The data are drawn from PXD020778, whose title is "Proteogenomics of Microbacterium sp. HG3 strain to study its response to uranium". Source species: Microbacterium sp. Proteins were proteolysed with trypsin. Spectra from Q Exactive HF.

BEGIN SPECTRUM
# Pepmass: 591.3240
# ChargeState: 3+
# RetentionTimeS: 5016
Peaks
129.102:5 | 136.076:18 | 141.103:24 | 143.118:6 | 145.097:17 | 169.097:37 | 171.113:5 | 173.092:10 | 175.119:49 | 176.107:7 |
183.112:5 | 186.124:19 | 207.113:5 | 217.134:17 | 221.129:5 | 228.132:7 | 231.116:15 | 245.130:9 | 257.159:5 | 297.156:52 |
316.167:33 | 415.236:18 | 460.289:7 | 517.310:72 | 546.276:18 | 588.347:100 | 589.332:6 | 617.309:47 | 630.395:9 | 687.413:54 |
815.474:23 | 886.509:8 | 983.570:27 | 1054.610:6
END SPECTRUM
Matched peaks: y1 +R (175.119), y4 +SVV (460.289), y5 +G (517.310), y6 +A (588.347), y7 +V (687.413), y8 +Q (815.474), y9 +A (886.509), y10 +P (983.570), y11 +A (1054.610), b2 +AT (173.092), y2-NH3 (257.159), a2 (145.097), internal AP-CO (141.103), internal AV-CO (143.118), internal AP (169.097), internal AV (171.113), internal PF-CO (217.134), internal QV (228.132), internal VM (231.116), internal PF (245.130), internal PAQ (297.156), internal PFA (316.167), internal PFAV (415.236), internal PFAVM (546.276), internal PFAVMA (617.309)
Peptide call: ATPFAVMAPAQVAGSVVR
ID confidence: near certain
Calculated monoisotopic mass: 1770.9451 Da; Cleavages seen: 10 of 17; Measured neutral mass: 1770.950 Da; Residues whose order the peaks leave open: A1-T2, P3-M7, S15-V17